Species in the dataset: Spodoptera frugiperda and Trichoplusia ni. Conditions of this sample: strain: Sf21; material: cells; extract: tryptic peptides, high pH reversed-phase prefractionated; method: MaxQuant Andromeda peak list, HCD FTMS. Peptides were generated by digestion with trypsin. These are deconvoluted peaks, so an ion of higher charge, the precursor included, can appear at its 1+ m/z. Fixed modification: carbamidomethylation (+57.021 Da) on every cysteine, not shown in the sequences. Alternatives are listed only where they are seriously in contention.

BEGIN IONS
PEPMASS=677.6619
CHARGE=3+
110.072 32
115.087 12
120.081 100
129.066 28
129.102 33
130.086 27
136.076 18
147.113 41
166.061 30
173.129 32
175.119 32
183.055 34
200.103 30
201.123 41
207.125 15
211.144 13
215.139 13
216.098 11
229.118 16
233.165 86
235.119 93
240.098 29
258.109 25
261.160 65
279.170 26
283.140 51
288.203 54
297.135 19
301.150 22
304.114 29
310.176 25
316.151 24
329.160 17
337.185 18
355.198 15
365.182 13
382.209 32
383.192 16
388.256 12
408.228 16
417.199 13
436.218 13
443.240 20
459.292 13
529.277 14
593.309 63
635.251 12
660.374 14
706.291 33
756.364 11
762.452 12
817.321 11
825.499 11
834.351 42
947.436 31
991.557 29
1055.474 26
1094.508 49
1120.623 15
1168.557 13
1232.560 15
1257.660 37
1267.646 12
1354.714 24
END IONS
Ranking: {"EQITVDILSEM(ox)SHEDLR": "90%"}
Theoretical neutral mass: 2029.9626 Da | Share of listed intensity explained: 13% | Order not fixed by the main ion series: E1-Q2, I3-I7, L8-M11, S12-D15
Labelled peaks: y1 +R at 175.119 | y2 +L at 288.203 | y6 at 756.364 | y10 at 1232.560 | b2 +EQ at 258.109 | y9-CH4SO at 1055.474 | y10-CH4SO at 1168.557 | b2-H2O at 240.098 | imm(H) at 110.072